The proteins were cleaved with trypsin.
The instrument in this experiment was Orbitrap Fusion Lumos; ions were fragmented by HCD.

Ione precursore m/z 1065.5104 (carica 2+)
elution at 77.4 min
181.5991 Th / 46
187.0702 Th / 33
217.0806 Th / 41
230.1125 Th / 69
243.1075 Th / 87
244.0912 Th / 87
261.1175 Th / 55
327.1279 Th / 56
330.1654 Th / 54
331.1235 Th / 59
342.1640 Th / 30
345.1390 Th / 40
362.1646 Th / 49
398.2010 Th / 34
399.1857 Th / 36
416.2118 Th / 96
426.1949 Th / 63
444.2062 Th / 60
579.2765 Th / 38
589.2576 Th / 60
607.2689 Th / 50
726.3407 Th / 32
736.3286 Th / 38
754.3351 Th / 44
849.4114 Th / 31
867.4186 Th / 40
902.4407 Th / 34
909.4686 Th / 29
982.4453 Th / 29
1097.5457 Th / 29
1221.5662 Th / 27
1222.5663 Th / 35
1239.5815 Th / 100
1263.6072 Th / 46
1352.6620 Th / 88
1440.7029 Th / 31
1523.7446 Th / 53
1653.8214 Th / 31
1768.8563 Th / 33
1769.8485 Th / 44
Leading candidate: SGEGLYFIDKELSTLDTQN
Estimated confidence: 0.99
Next best: none
Formula: C93H144N22O35; Bond coverage: 11 of 18; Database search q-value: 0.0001; Observed mass: 2129.006 Da
Identified fragments: GE internal = 187.07; DT internal = 217.08; TQ internal = 230.11; y2-H2O = 243.11; y2-NH3 = 244.09; y2 = 261.12; ELS internal = 330.17; b4 = 331.12; y3-NH3 = 345.14; y3 = 362.16; a5 = 416.21; b5-H2O = 426.19; b5 = 444.21; a6 = 579.28; b6-H2O = 589.26; b6 = 607.27; a7 = 726.34; b7-H2O = 736.33; b7 = 754.34; b8-H2O = 849.41; b8 = 867.42; b9 = 982.45; b11-H2O = 1221.57; b11-H2O 13C = 1222.57; b11 = 1239.58; y11 = 1263.61; b12 = 1352.66; y13 = 1523.74; b15 = 1653.82; b16 = 1768.86; b16 13C = 1769.85